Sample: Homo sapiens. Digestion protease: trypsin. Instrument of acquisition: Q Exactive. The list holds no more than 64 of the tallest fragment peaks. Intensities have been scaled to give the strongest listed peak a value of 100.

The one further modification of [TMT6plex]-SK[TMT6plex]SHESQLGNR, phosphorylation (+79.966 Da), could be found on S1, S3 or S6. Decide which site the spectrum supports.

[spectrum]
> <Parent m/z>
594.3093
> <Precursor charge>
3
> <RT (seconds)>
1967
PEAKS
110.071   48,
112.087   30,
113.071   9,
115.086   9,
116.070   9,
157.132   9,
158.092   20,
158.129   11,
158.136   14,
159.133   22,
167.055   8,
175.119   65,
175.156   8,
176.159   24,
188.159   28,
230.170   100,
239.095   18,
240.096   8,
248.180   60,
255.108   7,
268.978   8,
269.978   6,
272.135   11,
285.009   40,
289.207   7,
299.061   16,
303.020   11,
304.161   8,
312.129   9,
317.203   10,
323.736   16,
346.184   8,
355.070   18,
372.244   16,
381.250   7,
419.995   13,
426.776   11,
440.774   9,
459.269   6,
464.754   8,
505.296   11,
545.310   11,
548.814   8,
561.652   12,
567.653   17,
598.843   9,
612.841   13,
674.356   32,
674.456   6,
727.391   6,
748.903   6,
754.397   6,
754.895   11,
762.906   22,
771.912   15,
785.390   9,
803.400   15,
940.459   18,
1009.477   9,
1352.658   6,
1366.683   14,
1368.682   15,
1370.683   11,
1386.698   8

A fit to b1 at 317.203 and b2 at 674.456 is obtained with S3 and not with S1. On the basis of y6 at 674.356, y7 at 803.400 and y8 at 940.459, the site that fits is S3, not S6. S3 carries the modification: [TMT6plex]-SK[TMT6plex]S[Phospho]HESQLGNR.

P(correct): 99%
Peak annotations: 110.071 (imm H), 112.087 (imm R-NH3), 158.092 (y1-NH3), 175.119 (y1), 230.170 (intact tag), 272.135 (y2-NH3), 289.207 (a1), 317.203 (b1), 346.184 (y3), 372.244 (b3-H3PO4++), 440.774 (b4-H3PO4++), 459.269 (y4), 505.296 (b5-H3PO4++), 548.814 (b6-H3PO4++), 561.652 (prec-H3PO4+++), 612.841 (b7-H3PO4++), 674.356 (y6), 674.456 (b2), 785.390 (y7-H2O), 803.400 (y7), 940.459 (y8), 1009.477 (y9-H3PO4)